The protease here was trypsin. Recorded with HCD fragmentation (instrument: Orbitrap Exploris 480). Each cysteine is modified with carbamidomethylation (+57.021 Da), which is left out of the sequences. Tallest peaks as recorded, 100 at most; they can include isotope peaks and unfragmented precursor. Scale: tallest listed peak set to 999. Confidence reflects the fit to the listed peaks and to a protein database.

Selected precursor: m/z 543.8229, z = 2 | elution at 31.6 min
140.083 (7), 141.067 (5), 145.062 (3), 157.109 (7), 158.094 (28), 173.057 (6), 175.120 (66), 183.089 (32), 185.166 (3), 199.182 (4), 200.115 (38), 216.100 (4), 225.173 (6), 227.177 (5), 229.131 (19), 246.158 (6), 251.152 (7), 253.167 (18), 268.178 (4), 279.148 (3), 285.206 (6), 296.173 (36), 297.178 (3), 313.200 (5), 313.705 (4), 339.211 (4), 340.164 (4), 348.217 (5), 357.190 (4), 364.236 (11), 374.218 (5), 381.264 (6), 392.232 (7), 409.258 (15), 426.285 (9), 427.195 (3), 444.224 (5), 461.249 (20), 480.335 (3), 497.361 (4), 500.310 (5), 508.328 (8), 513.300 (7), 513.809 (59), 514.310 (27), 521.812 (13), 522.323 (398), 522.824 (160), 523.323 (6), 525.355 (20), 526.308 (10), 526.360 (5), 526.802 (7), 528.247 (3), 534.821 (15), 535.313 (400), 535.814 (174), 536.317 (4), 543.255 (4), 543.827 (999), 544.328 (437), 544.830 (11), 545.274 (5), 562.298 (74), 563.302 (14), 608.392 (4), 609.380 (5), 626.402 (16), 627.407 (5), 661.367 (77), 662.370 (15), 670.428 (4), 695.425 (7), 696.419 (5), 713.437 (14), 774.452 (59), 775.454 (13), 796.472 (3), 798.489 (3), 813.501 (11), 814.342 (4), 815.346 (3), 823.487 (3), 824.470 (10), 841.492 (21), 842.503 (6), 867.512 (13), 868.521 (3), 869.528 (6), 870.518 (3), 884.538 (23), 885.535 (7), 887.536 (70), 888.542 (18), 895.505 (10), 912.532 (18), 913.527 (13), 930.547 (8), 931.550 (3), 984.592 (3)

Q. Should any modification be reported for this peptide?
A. The answer is yes: carbamylation on the N-terminus.

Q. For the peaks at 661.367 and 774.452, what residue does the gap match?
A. Between the peaks lies a gap of 113.085, matching leucine or isoleucine (L/I), for which the residue mass is 113.084.

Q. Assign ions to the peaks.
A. [(175.120, "y_1"), (246.158, "y_2"), (374.218, "y_3"), (461.249, "y_4"), (562.298, "y_5"), (661.367, "y_6"), (774.452, "y_7"), (887.536, "y_8"), (200.115, "b_1"), (313.200, "b_2"), (426.285, "b_3"), (525.355, "b_4"), (626.402, "b_5"), (713.437, "b_6"), (841.492, "b_7"), (912.532, "b_8"), (157.109, "y_1-H2O"), (158.094, "y_1-NH3"), (229.131, "y_2-NH3"), (357.190, "y_3-NH3"), (444.224, "y_4-NH3"), (869.528, "y_8-H2O"), (870.518, "y_8-NH3"), (296.173, "b_2-NH3"), (409.258, "b_3-NH3"), (508.328, "b_4-NH3"), (608.392, "b_5-H2O"), (609.380, "b_5-NH3"), (695.425, "b_6-H2O"), (348.217, "b_6-H2O²⁺"), (823.487, "b_7-H2O"), (824.470, "b_7-NH3"), (895.505, "b_8-NH3"), (285.206, "a_2"), (497.361, "a_4"), (813.501, "a_7"), (884.538, "a_8"), (534.821, "precursor-H2O²⁺"), (535.313, "precursor-NH3²⁺"), (543.827, "precursor²⁺"), (199.182, "int. LL-CO"), (216.100, "int. SQ"), (227.177, "int. LL"), (297.178, "b_2-NH3+i"), (526.360, "b_4+i"), (535.814, "precursor-NH3²⁺+i"), (536.317, "precursor-NH3²⁺+2i"), (544.328, "precursor²⁺+i"), (544.830, "precursor²⁺+2i"), (563.302, "y_5+i"), (627.407, "b_5+i"), (662.370, "y_6+i"), (775.454, "y_7+i"), (885.535, "a_8+i"), (888.542, "y_8+i"), (913.527, "b_8+i")]

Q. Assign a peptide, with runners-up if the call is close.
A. [Carbamyl]-RLLVTSQAR (highly likely)

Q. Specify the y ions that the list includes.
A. y1, y2, y3, y4, y5, y6, y7 and y8.

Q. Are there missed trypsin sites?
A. It contains 1, located after R1.

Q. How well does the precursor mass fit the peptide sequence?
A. The computed m/z is 543.8225; the error is therefore +0.6 ppm.